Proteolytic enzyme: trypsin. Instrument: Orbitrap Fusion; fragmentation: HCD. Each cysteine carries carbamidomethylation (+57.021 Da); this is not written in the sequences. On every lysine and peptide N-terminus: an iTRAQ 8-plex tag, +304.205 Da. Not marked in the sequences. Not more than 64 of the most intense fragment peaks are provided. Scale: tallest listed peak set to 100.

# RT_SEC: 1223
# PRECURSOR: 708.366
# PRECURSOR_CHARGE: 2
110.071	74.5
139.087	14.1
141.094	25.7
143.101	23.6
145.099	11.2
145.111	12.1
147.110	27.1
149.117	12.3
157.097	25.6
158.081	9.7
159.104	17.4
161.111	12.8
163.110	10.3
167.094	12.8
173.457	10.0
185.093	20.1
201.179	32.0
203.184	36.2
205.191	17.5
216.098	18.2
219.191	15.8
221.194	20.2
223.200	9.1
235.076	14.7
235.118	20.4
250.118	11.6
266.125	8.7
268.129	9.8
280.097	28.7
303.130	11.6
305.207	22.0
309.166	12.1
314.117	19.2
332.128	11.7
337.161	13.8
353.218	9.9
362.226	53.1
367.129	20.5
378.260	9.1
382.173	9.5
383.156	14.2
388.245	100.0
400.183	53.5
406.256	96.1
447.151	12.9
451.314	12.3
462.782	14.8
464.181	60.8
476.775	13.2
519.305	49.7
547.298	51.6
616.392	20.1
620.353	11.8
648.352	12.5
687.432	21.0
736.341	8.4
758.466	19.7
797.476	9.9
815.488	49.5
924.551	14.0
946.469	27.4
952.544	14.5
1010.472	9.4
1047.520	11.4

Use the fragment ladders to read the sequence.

The 2+ precursor ion, m/z 708.366, has neutral mass 1414.717 Da.

y ladder from the C-terminus, baseline water + proton = 19.018:
y2 280.097: +261.079 = a gap consistent with C(+57.02) + T, or M(+15.99) + N
y3 367.129: +87.032 = S
y4 464.181: +97.052 = P
y? 1010.472: +546.291 = unidentified residues
Taking the last y ion from MH+ leaves 405.25 = T with the terminal +304.21

The b ladder begins at 1.007 (a proton) and is read from the N-terminus:
b1 406.256: +405.249 = T with the terminal +304.21
b3 616.392: +210.136 = a gap consistent with L/I + P
b4 687.432: +71.040 = A
b5 758.466: +71.034 = A
b6 815.488: +57.022 = G
b7 952.544: +137.056 = H

So far the sequence reads T<210.136>AAGHPS<261.079>, with masses in place of the unread parts.

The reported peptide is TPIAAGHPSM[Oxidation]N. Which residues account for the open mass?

210.136 Da is PI, whose residues add up to 210.137.
261.079 Da is M[Oxidation]N, whose residues add up to 261.078.
The whole peptide comes to 1414.718 Da, against 1414.717 measured.

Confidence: confident, 98%
Fragment matches: 280.097 [y2 +M[Oxidation]N] | 367.129 [y3 +S] | 464.181 [y4 +P] | 1010.472 [y10] | 406.256 [b1 +T] | 616.392 [b3 +PI] | 687.432 [b4 +A] | 758.466 [b5 +A] | 815.488 [b6 +G] | 952.544 [b7 +H] | 476.775 [b7++] | 216.098 [y2-CH4SO] | 303.130 [y3-CH4SO] | 400.183 [y4-CH4SO] | 447.151 [y4-NH3] | 946.469 [y10-CH4SO] | 797.476 [b6-H2O] | 378.260 [a1] | 924.551 [a7] | 266.125 [internal-AGH] | 314.117 [internal-PSM[Oxidation]-H2O] | 332.128 [internal-PSM[Oxidation]] | 337.161 [internal-AAGH] | 353.218 [internal-PIAA] | 547.298 [internal-PIAAGH] | 110.071 [imm(H)]